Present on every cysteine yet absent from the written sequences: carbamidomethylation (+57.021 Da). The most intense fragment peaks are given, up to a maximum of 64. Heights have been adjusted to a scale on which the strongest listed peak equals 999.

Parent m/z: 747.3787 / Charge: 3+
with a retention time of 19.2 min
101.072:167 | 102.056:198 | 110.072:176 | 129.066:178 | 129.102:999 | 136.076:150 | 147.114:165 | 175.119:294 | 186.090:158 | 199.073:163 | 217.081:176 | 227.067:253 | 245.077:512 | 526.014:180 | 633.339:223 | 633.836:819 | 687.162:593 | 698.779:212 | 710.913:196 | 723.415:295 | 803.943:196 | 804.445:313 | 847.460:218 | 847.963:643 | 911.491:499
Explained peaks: y1 = 147.114, y6 = 723.415, y12^2 = 710.913, y14^2 = 803.943, y15^2 = 847.460, y17^2 = 911.491, b2 = 245.077, y1-18 = 129.102, b2-18 = 227.067, a1 = 102.056, a2 = 217.081, immonium Q = 101.072, immonium H = 110.072, y14^2 iso1 = 804.445
Proposed peptide: EDSSGASGEILQNTKPHQITK, very likely, 90%
Modifications: none; Error: +2.8 ppm; Share of listed intensity explained: 55%; Bonds covered: 7 of 20; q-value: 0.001; Protein: Probable ATP-dependent RNA helicase DDX60-like (DDX60L, Q5H9U9); Residues: 548-568; Residues the ladder does not order: E1-D2, G5-A6, G8-E9, I10-K15, P16-T20

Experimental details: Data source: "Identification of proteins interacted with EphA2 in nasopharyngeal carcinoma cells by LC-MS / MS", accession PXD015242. The sample under study is from Homo sapiens. The peptides result from digestion with trypsin. Fragmentation: HCD; instrument: Q Exactive.